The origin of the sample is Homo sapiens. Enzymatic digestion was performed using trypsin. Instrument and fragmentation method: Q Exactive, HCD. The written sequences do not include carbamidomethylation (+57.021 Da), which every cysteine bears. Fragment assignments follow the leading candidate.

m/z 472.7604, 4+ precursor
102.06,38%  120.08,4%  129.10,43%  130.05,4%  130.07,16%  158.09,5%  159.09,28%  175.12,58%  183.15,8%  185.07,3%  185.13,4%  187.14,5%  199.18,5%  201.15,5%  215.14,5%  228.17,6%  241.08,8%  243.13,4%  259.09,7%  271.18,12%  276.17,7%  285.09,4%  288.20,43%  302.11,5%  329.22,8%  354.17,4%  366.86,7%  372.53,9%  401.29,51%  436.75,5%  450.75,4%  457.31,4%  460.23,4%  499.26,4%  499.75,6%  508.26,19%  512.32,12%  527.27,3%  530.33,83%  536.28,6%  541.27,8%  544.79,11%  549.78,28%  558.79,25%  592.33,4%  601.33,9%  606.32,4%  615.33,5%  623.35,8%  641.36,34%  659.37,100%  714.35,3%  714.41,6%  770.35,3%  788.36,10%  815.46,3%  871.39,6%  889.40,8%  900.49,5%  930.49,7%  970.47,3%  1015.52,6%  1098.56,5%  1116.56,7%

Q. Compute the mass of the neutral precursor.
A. The expression (m/z − 1.00728) × 4 evaluates to 1887.012 Da.

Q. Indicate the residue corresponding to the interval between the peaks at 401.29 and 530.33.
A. The spacing of 129.04 matches glutamate (E), whose residue mass is 129.04.

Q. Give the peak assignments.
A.
* 102.06 = imm. E
* 158.09 = y1-NH3
* 159.09 = imm. W
* 175.12 = y1
* 187.14 = internal TI-CO
* 201.15 = y3++
* 215.14 = internal TI
* 228.17 = b2
* 241.08 = internal EE-H2O
* 243.13 = internal IE
* 259.09 = internal EE
* 271.18 = y2-NH3
* 288.20 = y2
* 302.11 = internal WD
* 329.22 = b3
* 401.29 = y3
* 450.75 = b7++
* 457.31 = b4
* 499.26 = b8-H2O++
* 499.75 = b8-NH3++
* 508.26 = b8++
* 512.32 = y4-H2O
* 530.33 = y4
* 549.78 = b9-H2O++
* 558.79 = b9++
* 606.32 = b10-H2O++
* 615.33 = b10++
* 641.36 = y5-H2O
* 659.37 = y5
* 714.41 = b6
* 900.49 = b7
* 1015.52 = b8
* 1098.56 = b9-H2O
* 1116.56 = b9

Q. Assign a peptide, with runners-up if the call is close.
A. KVTKEQWDTIEELIR 0.99

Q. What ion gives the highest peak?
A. m/z 659.37 is assigned as y5, that is, the last 5 residues (EELIR), charge 1+.